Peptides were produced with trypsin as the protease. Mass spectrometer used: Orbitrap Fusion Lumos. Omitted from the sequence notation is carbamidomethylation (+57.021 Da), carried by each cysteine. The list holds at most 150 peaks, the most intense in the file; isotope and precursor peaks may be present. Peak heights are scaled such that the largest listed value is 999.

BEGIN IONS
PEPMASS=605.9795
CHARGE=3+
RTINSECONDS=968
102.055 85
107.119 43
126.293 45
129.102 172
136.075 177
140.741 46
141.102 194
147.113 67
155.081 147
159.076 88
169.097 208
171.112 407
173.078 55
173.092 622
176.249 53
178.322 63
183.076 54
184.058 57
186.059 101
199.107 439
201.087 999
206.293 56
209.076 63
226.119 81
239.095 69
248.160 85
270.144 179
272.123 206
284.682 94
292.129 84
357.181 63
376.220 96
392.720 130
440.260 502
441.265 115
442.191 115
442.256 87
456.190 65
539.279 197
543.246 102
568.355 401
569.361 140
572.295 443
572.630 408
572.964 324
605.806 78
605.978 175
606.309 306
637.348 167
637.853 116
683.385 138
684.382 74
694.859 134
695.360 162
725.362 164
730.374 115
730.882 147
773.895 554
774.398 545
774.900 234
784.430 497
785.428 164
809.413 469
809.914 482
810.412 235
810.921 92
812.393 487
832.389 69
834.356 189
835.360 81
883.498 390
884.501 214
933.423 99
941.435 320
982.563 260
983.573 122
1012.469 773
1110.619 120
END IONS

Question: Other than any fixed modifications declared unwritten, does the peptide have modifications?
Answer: None to report.

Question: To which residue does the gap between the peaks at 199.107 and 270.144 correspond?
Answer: The observed gap, 71.037, agrees with the residue mass of alanine (A), 71.037.

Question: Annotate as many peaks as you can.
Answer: 136.075: imm Y; 141.102: int. PA-CO; 159.076: int. AS; 169.097: int. PA; 171.112: a2; 199.107: b2; 270.144: b3; 284.682: y5²⁺; 292.129: int. YQ; 357.181: b4; 392.720: y7²⁺; 440.260: y4; 441.265: y4 isotope; 442.191: int. PASAD; 442.256: y8²⁺; 543.246: b6; 568.355: y5; 569.361: y5 isotope; 572.295: y16³⁺; 572.630: y16³⁺ isotope; 572.964: y16³⁺ 2nd isotope; 605.978: prec³⁺; 606.309: prec³⁺ isotope; 637.348: y11²⁺; 637.853: y11²⁺ isotope; 683.385: y6; 684.382: y6 isotope; 694.859: y12²⁺; 695.360: y12²⁺ isotope; 730.374: y13²⁺; 730.882: y13²⁺ isotope; 773.895: y14²⁺; 774.398: y14²⁺ isotope; 774.900: y14²⁺ 2nd isotope; 784.430: y7; 785.428: y7 isotope; 809.413: y15²⁺; 809.914: y15²⁺ isotope; 810.412: y15²⁺ 2nd isotope; 810.921: y15²⁺ 3rd isotope; 812.393: b16-H2O²⁺; 834.356: b8; 835.360: b8 isotope; 883.498: y8; 884.501: y8 isotope; 933.423: b9; 982.563: y9; 983.573: y9 isotope; 1110.619: y10

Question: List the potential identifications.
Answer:
#1 TPASADYQVVTDKPAPR, 0.99
Looks chimeric with: AEAESWYQTK [z=2] - 147.113: y1; 201.087: b2; 248.160: y2; 272.123: b3; 376.220: y3; 539.279: y4; 725.362: y5; 941.435: y7; 1012.469: y8